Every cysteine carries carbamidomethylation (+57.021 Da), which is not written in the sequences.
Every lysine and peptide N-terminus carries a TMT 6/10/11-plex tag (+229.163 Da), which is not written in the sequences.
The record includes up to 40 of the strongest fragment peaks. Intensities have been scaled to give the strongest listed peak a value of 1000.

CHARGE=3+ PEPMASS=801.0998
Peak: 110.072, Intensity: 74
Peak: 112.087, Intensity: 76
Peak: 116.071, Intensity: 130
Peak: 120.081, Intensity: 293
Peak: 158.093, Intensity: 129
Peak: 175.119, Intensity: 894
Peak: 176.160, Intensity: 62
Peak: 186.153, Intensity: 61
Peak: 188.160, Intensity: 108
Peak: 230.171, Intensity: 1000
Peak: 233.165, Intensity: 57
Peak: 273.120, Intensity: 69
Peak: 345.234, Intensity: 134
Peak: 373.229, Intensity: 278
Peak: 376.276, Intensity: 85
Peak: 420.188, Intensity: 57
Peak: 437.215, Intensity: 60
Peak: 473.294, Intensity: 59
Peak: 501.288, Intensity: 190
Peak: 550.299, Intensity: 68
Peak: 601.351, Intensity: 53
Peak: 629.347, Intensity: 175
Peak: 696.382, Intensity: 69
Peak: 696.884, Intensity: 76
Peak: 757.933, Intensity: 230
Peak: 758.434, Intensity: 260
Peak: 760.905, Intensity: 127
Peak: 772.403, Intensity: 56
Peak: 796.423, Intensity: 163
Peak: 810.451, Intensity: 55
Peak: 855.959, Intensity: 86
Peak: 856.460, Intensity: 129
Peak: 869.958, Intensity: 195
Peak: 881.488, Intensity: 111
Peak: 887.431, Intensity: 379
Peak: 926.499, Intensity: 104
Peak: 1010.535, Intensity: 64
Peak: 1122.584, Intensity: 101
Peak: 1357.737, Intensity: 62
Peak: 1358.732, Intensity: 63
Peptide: E[Methyl]QQE[Methyl]DFKEAFLLFDR - 0.90
PTMs: methylation on E1 and methylation on E4; Monoisotopic mass: 2400.2731 Da; Mass error: +1.9 ppm; Backbone bonds with an ion: 12 of 14; Residues whose order the peaks leave open: F6-K7, F13-D14
Peak annotations: [(112.087, "immonium R-NH3"), (120.081, "immonium F"), (158.093, "y1-NH3"), (175.119, "y1"), (230.171, "whole tag"), (273.120, "y2-NH3"), (345.234, "a1"), (373.229, "b1"), (420.188, "y3-NH3"), (437.215, "y3"), (473.294, "a2"), (501.288, "b2"), (550.299, "y4"), (601.351, "a3"), (629.347, "b3"), (696.382, "b7++"), (696.884, "b7++ isotope"), (757.933, "y10++"), (758.434, "y10++ isotope"), (760.905, "b8++"), (772.403, "b4"), (796.423, "b9++"), (810.451, "y6"), (869.958, "b10++"), (881.488, "y7"), (887.431, "b5"), (926.499, "b11++"), (1010.535, "y8")]

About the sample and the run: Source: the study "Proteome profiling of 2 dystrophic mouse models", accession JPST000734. Biological source: Mus musculus. Sample details: strain: C57BL/6 background; material: tibialis anterior muscle; health: mixed: healthy and Duchenne muscular dystrophy models; time: 16 weeks of age; multiplexed genotypes: wild type, mdx, mdx52 (3 mice each); fraction: IEF fraction 55. The protein sample was treated with trypsin for digestion. Which instrument and fragmentation? Q Exactive and HCD.